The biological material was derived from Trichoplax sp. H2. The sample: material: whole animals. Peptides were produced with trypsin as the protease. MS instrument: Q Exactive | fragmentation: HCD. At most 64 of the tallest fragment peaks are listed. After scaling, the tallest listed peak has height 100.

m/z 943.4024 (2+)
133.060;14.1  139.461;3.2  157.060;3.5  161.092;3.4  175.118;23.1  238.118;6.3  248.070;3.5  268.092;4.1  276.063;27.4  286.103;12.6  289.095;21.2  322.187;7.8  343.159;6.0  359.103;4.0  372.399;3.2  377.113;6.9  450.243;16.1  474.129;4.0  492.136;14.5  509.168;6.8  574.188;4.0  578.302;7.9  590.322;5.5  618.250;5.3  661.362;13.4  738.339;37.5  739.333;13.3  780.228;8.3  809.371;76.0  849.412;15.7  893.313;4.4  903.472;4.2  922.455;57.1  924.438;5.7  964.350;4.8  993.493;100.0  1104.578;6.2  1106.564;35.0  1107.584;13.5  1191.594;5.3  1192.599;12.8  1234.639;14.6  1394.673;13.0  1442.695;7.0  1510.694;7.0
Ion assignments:
mz,ion
993.493,y8
809.371,y6
922.455,y7
738.339,y5
1106.564,y9
276.063,b2
175.118,y1
289.095,int(C(+57.02)Q)
450.243,y3
1234.639,y10
492.136,b4
1394.673,y11
780.228,b6
578.302,y4
322.187,y2
377.113,b3
964.350,b8
893.313,b7
474.129,b4-H2O
359.103,b3-H2O
248.070,a2
Suggested sequence: DC(+57.02)TDC(+57.02)QIALAC(+57.02)QQFR
Reliability: very high
Other candidates: none found
Formula: C75H120N24O27S3 | Error: -0.8 ppm | Intensity explained: 73% | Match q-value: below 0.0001 | From protein: Protein XRP2 (TRIADDRAFT_18240, B3RKH3) | Protein positions: 99-113 | Residues the ladder does not order: D1-C2